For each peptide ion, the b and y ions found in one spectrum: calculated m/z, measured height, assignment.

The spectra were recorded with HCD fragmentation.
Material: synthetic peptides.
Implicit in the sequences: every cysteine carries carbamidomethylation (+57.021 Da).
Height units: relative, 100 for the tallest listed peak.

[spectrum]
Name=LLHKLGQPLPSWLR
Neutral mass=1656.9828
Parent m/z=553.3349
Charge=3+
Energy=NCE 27
Ion m/z|Abund|ion
1000.630|2|b9
868.504|8|y7
790.493|7|b7
772.957|2|y13++
771.451|2|y6
716.415|15|y12++
658.367|100|y5
647.885|4|y11++
605.413|1|b5
561.314|3|y4
500.819|38|b9++
474.282|2|y3
444.277|22|b8++
434.756|4|y7++
395.750|4|b7++
364.234|4|b3
329.687|15|y5++
227.175|4|b2
175.119|2|y1

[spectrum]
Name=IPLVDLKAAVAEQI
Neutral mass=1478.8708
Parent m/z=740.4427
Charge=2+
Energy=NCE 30
Ion m/z|Abund|ion
1366.794|9|y13
1348.783|5|b13
1269.741|24|y12
1220.725|39|b12
1156.657|27|y11
1091.682|27|b11
1057.589|33|y10
1020.645|43|b10
942.562|18|y9
921.577|32|b9
850.540|16|b8
829.478|14|y8
779.503|13|b7
701.383|4|y7
683.901|45|y13++
674.895|49|b13++
651.408|24|b6
630.346|3|y6
610.866|32|b12++
559.309|8|y5
546.345|8|b11++
538.324|49|b5
510.826|6|b10++
461.292|4|b9++
460.240|13|y4
423.297|25|b4
389.203|14|y3
324.228|46|b3
260.160|68|y2
211.144|100|b2
132.102|13|y1

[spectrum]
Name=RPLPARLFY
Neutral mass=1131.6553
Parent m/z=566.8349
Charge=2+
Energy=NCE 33
Ion m/z|Abund|ion
976.561|100|y8
879.509|12|y7
766.425|43|y6
535.335|8|b5
476.298|31|b8++
402.764|11|b7++
383.716|5|y6++
367.245|13|b3
346.222|38|b6++
329.150|14|y2
254.161|7|b2
182.081|33|y1

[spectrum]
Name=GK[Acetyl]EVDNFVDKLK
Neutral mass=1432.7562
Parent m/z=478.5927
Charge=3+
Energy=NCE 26
Ion m/z|Abund|ion
978.525|8|y8
863.499|4|y7
832.384|5|b7
749.456|8|y6
685.315|11|b6
603.822|100|y10++
602.387|31|y5
571.272|4|b5
539.301|27|y9++
503.319|24|y4
489.766|10|y8++
456.245|4|b4
432.253|9|y7++
388.292|6|y3
375.231|5|y6++
357.177|12|b3
343.161|1|b6++
301.697|4|y5++
260.197|5|y2
228.134|36|b2
194.650|2|y3++
147.113|6|y1

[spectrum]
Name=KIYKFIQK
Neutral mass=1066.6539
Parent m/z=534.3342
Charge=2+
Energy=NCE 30
Ion m/z|Abund|ion
939.566|50|y7
921.556|19|b7
826.482|100|y6
793.497|12|b6
663.419|15|y5
535.324|19|y4
533.345|6|b4
470.287|10|y7++
461.281|8|b7++
413.745|7|y6++
405.250|6|b3
388.255|10|y3
275.171|11|y2
242.186|10|b2
147.113|35|y1

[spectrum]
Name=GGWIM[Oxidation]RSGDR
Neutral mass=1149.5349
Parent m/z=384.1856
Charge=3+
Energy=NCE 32
Ion m/z|Abund|ion
518.753|11|y8++
434.199|17|y4
425.714|100|y7++
369.172|34|y6++
347.167|6|y3
301.130|9|b3
295.654|14|y5++
175.119|60|y1
115.050|14|b2

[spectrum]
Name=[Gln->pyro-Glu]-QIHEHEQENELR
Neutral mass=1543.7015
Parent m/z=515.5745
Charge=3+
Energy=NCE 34
Ion m/z|Abund|ion
917.432|19|y7
885.385|10|b7
788.390|29|y6
757.326|27|b6
660.800|14|y10++
660.331|60|y5
628.284|38|b5
592.271|11|y9++
564.739|9|b9++
531.289|66|y4
527.749|9|y8++
507.717|13|b8++
491.225|38|b4
443.196|43|b7++
417.246|24|y3
379.167|25|b6++
362.182|49|b3
314.646|29|b5++
288.203|67|y2
175.119|100|y1

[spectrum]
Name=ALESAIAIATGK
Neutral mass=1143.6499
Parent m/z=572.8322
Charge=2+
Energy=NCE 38
Ion m/z|Abund|ion
960.536|35|y10
831.493|51|y9
744.461|20|y8
673.424|37|y7
656.361|4|b7
585.324|7|b6
560.340|74|y6
489.303|44|y5
472.240|22|b5
401.203|10|b4
376.219|81|y4
314.171|13|b3
305.182|58|y3
204.134|29|y2
185.128|100|b2
147.113|11|y1

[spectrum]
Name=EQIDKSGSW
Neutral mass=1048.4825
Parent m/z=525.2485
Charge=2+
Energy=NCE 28
Ion m/z|Abund|ion
845.400|3|b8
792.389|81|y7
758.368|1|b7
679.305|100|y6
564.278|25|y5
460.727|2|y8++
436.183|8|y4
396.698|18|y7++
371.193|3|b3
349.151|3|y3
292.129|19|y2
258.108|37|b2
205.097|50|y1